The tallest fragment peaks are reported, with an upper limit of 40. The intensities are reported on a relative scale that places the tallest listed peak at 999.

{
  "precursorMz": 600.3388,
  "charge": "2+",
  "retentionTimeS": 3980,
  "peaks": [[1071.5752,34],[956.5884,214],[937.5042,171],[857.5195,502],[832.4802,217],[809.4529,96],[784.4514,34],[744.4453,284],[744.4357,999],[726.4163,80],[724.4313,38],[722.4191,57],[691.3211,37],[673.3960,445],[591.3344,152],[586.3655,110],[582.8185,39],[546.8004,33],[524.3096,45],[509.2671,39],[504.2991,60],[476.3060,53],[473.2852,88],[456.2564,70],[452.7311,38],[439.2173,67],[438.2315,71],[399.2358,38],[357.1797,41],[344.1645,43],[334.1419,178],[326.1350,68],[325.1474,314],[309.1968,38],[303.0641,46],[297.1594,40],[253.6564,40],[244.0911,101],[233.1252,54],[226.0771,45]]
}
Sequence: QDVLASLGQLR (confidence 99%)
Mods: none
Calculated monoisotopic mass: 1198.6670 Da
Matched intensity: 66%
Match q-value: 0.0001
Peak annotations:
ion	m/z
y7	744.4357
y8	857.5195
y6	673.3960
b3-H2O	325.1474
y9	956.5884
precursor-H2O++	591.3344
y5	586.3655
b2	244.0911
y4	473.2852
y7-H2O	726.4163
b4-H2O	438.2315
y4-NH3	456.2564
b3-NH3	326.1350
b4-NH3	439.2173
b5-H2O	509.2671
y3-NH3	399.2358

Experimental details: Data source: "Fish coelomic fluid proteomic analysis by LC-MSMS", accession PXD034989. Peptides were generated by digestion with trypsin. What were the spectra measured on? timsTOF Pro.